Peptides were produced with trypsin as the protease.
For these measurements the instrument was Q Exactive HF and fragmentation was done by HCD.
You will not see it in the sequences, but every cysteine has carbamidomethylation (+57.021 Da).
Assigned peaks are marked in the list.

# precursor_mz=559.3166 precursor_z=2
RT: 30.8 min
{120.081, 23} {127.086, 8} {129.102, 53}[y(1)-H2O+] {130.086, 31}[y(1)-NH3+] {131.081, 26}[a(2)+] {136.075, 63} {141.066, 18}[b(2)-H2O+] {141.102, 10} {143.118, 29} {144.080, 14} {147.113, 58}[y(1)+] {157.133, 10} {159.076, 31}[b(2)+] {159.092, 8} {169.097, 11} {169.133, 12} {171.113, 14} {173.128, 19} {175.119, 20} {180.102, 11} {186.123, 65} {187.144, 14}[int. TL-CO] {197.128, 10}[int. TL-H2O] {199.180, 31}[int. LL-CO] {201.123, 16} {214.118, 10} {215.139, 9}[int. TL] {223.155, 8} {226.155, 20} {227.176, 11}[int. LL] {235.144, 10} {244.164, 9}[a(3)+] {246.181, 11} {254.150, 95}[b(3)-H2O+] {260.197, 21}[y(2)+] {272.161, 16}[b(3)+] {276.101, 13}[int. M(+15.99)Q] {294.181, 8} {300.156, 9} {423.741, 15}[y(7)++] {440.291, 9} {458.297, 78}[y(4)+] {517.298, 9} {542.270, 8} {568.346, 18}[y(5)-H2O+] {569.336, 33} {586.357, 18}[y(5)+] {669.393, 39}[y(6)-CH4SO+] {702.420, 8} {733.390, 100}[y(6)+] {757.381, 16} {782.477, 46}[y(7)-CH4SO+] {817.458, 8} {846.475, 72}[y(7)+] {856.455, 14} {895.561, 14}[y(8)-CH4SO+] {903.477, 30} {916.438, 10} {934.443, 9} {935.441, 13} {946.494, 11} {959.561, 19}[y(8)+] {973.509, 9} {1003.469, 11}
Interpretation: GTLLM(+15.99)QPTIK [confident]
Modified residues: oxidation on M5 | Theoretical neutral mass: 1116.6213 Da | Precursor mass error: -2.4 ppm | Share of listed intensity explained: 59% | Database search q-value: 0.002 | Neutral mass: 1116.619 Da